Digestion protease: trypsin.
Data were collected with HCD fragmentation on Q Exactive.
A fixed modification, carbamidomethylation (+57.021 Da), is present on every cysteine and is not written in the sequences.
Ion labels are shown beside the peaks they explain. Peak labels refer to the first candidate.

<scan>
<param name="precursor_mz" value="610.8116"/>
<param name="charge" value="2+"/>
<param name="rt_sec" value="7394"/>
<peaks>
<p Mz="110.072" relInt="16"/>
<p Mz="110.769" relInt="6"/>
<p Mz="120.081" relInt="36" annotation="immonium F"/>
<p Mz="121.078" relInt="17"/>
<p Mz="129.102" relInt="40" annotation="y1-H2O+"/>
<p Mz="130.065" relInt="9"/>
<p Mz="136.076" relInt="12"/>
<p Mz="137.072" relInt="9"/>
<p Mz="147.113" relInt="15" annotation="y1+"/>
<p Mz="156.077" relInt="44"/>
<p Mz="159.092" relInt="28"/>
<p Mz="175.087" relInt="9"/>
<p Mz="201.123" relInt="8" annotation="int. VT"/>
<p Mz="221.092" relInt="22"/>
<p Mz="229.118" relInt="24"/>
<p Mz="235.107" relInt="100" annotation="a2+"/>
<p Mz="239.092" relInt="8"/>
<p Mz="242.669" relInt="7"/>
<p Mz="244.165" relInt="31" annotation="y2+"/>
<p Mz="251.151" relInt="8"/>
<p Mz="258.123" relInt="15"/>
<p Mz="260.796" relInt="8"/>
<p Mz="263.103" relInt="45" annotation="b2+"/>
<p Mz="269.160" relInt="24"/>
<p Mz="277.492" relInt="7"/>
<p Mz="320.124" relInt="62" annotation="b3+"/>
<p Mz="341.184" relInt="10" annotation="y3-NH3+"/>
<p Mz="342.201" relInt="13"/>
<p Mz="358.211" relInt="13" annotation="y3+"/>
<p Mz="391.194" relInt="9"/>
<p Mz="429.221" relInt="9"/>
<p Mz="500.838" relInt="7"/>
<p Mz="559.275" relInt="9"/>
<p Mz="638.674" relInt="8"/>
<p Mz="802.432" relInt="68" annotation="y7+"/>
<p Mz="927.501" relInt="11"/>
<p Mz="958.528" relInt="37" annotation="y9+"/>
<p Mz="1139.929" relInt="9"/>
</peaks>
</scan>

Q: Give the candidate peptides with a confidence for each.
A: DFGVTETLNPK
Assignment confidence: 99%

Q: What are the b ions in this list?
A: b2 and b3.

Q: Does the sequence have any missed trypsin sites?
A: Zero.